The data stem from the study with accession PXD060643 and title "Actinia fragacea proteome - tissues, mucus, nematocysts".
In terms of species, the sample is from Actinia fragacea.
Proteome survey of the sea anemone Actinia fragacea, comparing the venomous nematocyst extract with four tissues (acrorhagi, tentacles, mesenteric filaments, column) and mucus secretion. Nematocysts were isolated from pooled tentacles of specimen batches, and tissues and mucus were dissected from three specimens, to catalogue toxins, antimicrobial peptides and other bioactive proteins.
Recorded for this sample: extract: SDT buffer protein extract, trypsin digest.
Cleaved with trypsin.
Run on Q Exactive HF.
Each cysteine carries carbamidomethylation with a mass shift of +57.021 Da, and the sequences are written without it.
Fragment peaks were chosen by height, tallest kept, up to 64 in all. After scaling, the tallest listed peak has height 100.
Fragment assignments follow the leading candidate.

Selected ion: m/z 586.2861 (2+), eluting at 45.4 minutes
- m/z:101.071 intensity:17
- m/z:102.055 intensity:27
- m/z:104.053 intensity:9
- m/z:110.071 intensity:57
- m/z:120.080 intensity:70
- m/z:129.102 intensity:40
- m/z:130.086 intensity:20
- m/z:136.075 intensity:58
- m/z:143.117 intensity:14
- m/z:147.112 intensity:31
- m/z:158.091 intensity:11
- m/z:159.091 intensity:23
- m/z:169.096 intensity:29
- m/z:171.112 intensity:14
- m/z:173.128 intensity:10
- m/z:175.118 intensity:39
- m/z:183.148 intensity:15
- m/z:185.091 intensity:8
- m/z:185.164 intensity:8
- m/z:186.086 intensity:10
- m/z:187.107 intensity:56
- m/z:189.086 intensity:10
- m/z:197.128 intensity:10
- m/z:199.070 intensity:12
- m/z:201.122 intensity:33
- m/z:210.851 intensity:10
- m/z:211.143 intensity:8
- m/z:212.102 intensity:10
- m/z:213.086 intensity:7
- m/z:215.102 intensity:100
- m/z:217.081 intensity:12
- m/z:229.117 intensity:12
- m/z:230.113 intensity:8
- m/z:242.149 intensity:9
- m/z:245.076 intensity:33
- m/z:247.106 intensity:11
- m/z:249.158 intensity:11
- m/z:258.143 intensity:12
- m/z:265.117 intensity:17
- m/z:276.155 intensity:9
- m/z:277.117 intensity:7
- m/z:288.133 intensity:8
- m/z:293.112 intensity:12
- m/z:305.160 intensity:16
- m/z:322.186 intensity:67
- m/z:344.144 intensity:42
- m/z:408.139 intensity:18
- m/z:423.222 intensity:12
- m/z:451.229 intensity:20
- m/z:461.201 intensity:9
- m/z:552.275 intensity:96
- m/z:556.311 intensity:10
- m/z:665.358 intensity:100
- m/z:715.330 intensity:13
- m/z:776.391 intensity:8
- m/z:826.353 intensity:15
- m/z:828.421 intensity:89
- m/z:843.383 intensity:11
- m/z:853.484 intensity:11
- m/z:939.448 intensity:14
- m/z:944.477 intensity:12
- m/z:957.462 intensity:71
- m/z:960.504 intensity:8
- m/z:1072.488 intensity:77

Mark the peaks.
y(1) 175.118, y(2) 322.186, y(3) 451.229, y(4) 552.275, y(5) 665.358, y(6) 828.421, y(7) 957.462, y(8) 1072.488, b(2) 215.102, b(3) 344.144, y(1)-NH3 158.091, y(2)-NH3 305.160, y(7)-H2O 939.448, a(2) 187.107, int(DE-CO) 217.081, int(DE) 245.076, int(EY-CO) 265.117, int(EF) 277.117, int(EY) 293.112, int(DEY) 408.139, immonium E 102.055, immonium F 120.080, immonium Y 136.075

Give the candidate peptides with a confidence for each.
VDEYLTEFR
P(correct): 99%
Also possible: none found

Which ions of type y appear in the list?
y1, y2, y3, y4, y5, y6, y7 and y8.

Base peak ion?
The ion observed at m/z 215.102 is b(2). It represents the first 2 residues (VD), charge 1+.